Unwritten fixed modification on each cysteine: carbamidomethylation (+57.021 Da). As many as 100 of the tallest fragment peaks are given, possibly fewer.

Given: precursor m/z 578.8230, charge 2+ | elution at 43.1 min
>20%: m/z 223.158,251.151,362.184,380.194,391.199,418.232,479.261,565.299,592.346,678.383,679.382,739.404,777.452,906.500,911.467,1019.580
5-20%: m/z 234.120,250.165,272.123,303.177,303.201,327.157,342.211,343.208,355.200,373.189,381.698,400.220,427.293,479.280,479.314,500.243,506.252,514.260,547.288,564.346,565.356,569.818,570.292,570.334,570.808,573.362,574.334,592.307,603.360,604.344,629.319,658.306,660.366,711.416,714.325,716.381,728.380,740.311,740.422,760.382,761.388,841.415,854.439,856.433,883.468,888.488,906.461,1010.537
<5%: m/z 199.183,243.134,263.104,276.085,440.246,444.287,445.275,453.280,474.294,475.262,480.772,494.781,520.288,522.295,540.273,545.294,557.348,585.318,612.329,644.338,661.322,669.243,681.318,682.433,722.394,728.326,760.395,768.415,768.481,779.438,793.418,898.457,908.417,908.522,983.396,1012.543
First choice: HIEVIFN[Deamidated]GVK [99%]
Formula: C54H85N13O15
Theoretical neutral mass: 1155.6288 Da
Precursor mass error: +2.3 ppm
Neutral mass: 1155.631 Da
Interpreted peaks: {"303.20": "y3 +GVK", "418.23": "y4 +N[Deamidated]", "565.30": "y5 +F", "678.38": "y6 +I", "777.45": "y7 +V", "906.50": "y8 +E", "1019.58": "y9 +I", "251.15": "b2 +HI", "380.19": "b3 +E", "479.26": "b4 +V", "592.35": "b5 +I", "739.40": "b6 +F", "854.44": "b7 +N[Deamidated]", "911.47": "b8 +G", "1010.54": "b9 +V", "400.22": "y4-H2O", "888.49": "y8-H2O", "362.18": "b3-H2O", "574.33": "b5-H2O", "223.16": "a2", "711.42": "a6", "883.47": "a8", "569.82": "precursor-H2O²⁺", "243.13": "int IE", "263.10": "int FN[Deamidated]", "272.12": "int N[Deamidated]GV"}

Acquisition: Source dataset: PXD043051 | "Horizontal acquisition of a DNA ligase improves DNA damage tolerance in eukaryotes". The sample under study is from Adineta vaga. Experimental condition: material: whole animal soluble protein extract. The sample was digested using trypsin. Instrument for these spectra: timsTOF Pro.